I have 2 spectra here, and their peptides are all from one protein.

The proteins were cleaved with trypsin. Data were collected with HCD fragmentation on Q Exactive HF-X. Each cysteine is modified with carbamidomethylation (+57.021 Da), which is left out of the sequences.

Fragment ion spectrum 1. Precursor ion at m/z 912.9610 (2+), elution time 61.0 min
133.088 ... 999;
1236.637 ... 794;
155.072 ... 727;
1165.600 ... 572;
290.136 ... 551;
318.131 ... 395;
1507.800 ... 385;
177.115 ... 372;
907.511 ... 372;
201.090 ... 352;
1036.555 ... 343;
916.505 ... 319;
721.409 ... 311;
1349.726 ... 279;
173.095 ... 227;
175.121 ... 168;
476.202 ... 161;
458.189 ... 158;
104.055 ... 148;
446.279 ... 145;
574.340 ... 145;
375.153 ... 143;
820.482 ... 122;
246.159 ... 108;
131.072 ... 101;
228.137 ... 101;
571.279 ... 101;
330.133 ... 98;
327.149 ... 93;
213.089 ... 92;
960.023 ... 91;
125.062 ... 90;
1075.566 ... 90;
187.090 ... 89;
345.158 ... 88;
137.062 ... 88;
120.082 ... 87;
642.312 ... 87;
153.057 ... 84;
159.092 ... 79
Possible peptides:
1. MWGTLAEESVFQSIAR, 0.99
Matched peaks:
y1 +R 175.121
y2 +A 246.159
y4 +SI 446.279
y5 +Q 574.340
y6 +F 721.409
y7 +V 820.482
y8 +S 907.511
y9 +E 1036.555
y10 +E 1165.600
y11 +A 1236.637
y12 +L 1349.726
y14 +GT 1507.800
b2 +MW 318.131
b3 +G 375.153
b4 +T 476.202
b4-H2O 458.189
b5-H2O 571.279
b6-H2O 642.312
a2 290.136
internal-AE-CO 173.095
internal-AE 201.090
internal-WGT-H2O 327.149
internal-AEE 330.133
internal-WGT 345.158
Imm-M 104.055
Imm-F 120.082
Imm-W 159.092

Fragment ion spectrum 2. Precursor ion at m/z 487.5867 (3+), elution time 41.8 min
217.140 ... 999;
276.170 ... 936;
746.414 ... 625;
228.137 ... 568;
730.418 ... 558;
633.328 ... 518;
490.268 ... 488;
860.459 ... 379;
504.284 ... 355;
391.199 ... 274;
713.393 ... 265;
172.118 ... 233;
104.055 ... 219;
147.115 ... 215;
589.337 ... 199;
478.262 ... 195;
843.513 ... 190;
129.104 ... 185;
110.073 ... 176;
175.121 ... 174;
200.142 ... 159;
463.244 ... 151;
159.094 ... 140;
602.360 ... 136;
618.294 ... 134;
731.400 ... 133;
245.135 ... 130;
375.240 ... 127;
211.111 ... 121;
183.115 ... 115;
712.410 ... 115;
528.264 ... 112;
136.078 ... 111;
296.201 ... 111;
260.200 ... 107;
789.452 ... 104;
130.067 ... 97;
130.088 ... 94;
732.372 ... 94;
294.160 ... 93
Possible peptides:
1. VGHYAWGTVVDTR, 0.99
Matched peaks:
y1 +R 175.121
y2 +T 276.170
y3 +D 391.199
y4 +V 490.268
y5 +V 589.337
b3 +VGH 294.160
b5 +YA 528.264
a2 129.104
Imm-H 110.073
Imm-Y 136.078
Imm-W 159.094
Apparently also in the isolation window: INIEESIR/2 at m/z 487.28, with b2 228.137, y3 375.240, y4 504.284, y5 633.328, y6 746.414, y7 860.459

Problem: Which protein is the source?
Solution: S1-like domain-containing RNA-binding protein (RAK27_17415, A0AAW9K9F3, Carnobacterium maltaromaticum).

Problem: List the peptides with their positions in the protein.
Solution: VGHYAWGTVVDTR (69-81), MWGTLAEESVFQSIAR (130-145).

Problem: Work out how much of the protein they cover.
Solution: The protein has 293 residues and they cover 29 of them (10%).